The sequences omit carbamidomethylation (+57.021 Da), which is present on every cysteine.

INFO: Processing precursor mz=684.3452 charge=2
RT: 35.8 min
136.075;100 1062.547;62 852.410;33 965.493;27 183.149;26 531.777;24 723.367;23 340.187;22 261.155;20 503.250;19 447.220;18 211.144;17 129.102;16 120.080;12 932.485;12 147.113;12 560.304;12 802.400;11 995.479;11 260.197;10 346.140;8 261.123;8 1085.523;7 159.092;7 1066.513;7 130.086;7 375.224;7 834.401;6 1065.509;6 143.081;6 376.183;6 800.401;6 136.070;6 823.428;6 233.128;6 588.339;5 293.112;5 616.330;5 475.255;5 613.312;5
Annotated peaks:
129.102 y1-H2O
130.086 y1-NH3
136.075 immonium Y
143.081 b2
147.113 y1
183.149 internal PL-CO
211.144 internal PL
233.128 internal YP-CO
261.123 internal YP
261.155 y2
293.112 internal EY
340.187 internal PLE
376.183 y3
447.220 y4
503.250 internal YPLE
531.777 y9²⁺
560.304 y5
613.312 y10²⁺
616.330 internal PLEYI
723.367 y6
834.401 y7-H2O
852.410 y7
965.493 y8
1062.547 y9
Sequence: AAYPLEYIADNK (secure)
Modifications: none
Monoisotopic mass: 1366.6769 Da
Explained intensity: 79%
Bond coverage: 10 of 11
Protein's organism: Flavobacterium johnsoniae
Precursor neutral mass: 1366.676 Da
Residues the ladder does not order: none

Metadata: The sample was prepared from Flavobacterium johnsoniae UW101. Sample details: strain: UW101; extract: SDS-PAGE gel bands, trypsin digest. The proteins underwent trypsin digestion. Mass spectrometer used: Orbitrap Fusion Lumos.